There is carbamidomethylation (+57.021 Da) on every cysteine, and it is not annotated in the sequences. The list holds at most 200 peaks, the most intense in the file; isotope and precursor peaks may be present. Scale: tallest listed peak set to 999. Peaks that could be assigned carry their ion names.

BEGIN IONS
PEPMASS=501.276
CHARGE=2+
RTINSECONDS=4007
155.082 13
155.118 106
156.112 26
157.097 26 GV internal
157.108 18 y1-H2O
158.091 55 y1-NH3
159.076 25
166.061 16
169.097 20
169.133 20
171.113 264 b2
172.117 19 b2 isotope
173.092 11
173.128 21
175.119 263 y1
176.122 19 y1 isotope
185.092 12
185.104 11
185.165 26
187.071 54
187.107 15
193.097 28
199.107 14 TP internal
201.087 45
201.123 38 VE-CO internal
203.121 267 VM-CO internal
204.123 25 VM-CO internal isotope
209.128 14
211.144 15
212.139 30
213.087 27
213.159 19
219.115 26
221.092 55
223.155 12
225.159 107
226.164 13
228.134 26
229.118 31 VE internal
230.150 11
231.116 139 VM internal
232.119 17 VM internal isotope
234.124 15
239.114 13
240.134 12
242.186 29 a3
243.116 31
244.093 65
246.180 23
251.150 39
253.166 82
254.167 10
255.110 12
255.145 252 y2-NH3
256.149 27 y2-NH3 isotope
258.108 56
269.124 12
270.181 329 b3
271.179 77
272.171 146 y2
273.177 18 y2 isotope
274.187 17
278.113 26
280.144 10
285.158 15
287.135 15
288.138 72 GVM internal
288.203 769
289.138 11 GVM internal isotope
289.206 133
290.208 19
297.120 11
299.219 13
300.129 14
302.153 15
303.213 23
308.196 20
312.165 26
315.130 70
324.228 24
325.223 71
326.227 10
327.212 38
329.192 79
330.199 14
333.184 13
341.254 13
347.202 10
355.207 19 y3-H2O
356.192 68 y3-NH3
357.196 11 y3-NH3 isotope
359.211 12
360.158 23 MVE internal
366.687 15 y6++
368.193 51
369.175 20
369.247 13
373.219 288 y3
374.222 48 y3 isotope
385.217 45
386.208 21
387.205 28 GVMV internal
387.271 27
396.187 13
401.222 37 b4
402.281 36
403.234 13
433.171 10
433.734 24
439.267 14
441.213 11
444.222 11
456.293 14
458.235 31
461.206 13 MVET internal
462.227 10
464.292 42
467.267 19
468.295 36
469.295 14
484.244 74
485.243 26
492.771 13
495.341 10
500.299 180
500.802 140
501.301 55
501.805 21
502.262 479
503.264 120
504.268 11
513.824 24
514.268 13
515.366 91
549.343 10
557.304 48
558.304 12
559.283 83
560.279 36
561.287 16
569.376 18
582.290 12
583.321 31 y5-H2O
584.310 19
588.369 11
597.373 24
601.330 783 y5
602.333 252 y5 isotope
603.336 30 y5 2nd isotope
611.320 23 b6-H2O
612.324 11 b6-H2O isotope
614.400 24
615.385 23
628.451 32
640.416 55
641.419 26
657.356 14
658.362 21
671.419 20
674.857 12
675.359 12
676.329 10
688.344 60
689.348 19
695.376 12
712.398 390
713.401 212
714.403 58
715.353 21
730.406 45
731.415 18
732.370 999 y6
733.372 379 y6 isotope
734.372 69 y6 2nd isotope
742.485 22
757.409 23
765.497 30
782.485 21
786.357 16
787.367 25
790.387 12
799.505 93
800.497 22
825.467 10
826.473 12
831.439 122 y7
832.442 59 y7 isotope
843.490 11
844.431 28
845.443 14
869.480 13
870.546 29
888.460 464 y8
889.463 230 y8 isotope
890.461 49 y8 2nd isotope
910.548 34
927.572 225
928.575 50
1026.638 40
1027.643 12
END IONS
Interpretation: LGVMVETPR (0.99)
Calculated monoisotopic mass: 1000.5376 Da
Intensity explained: 48%
Backbone bonds with an ion: 7 of 8
Neutral mass: 1000.537 Da
Order taken from the database: V5-E6

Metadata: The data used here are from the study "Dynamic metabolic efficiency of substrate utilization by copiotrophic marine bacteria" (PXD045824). The study covers Alteromonas macleodii and Ruegeria pomeroyi DSS-3. Sample conditions: strain: DSS-3; material: cells; medium: acetate. Proteins were subjected to digestion with trypsin. Instrument = Orbitrap Fusion.